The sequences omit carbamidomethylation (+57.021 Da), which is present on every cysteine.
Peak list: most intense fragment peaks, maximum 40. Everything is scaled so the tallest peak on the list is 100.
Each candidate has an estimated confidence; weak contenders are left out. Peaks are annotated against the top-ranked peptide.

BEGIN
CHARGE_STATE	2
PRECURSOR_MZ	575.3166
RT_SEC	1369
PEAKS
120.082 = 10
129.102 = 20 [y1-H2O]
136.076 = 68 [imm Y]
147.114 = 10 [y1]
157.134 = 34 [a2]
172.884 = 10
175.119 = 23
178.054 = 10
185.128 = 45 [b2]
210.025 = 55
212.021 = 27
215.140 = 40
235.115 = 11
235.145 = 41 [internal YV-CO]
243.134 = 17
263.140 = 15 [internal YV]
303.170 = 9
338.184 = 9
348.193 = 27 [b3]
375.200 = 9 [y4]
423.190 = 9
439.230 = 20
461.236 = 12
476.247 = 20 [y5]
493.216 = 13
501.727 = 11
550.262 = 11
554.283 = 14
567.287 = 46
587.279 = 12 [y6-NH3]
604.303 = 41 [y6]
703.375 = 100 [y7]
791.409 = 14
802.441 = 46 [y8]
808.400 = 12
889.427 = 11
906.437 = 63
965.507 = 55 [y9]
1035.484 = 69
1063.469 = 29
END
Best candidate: IAYVVQTNGGK (confident, 99%)
Molecular formula: C51H84N14O16; Precursor mass error: -0.3 ppm; Matched intensity: 50%; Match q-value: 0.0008; Order not fixed by the main ion series: I1-A2, N8-G10

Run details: Cleavage enzyme: trypsin. Precursors were fragmented using HCD; instrument: LTQ Orbitrap Elite.